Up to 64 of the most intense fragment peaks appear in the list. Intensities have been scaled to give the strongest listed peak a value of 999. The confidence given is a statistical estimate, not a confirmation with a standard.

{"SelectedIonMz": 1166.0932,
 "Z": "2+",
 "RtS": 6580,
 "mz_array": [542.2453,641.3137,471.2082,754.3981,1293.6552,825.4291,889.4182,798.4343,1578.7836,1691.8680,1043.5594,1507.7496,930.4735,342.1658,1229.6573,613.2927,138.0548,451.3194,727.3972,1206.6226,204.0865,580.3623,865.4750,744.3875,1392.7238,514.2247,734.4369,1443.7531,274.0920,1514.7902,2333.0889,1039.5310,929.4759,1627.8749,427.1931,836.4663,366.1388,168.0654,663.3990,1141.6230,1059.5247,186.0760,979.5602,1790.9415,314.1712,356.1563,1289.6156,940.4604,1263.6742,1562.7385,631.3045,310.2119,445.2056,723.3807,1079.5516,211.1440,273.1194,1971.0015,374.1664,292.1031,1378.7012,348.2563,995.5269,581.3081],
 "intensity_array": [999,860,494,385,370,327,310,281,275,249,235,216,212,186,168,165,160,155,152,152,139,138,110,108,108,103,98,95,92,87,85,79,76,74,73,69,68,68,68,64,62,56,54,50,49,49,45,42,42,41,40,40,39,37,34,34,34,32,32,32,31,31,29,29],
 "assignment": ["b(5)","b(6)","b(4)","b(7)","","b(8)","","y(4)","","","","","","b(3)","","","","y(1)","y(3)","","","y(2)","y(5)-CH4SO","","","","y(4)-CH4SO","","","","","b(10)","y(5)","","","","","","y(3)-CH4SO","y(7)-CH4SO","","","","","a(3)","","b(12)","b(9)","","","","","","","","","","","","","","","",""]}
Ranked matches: {"[+42.0106]-ADLEAVLADVSYLMAM[+15.9949]EK[+304.2071]": 0.99}
Modifications: acetylation on the N-terminus, oxidation on M16 and a TMTpro tag on K18 | Calculated mass: 2330.1710 Da | Share of listed intensity explained: 51% | Bonds covered: 14 of 17 | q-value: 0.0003 | Measured neutral mass: 2330.172 Da

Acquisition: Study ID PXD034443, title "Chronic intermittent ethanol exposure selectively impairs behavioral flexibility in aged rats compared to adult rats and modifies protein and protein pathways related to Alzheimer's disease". Taxonomy: Rattus norvegicus. Experimental condition: material: hippocampus; time: young adult (8 weeks old at start); tmt mix: ethanol gavage and water gavage rats; fraction: 24. The proteins underwent trypsin digestion. Acquisition instrument: Q Exactive HF.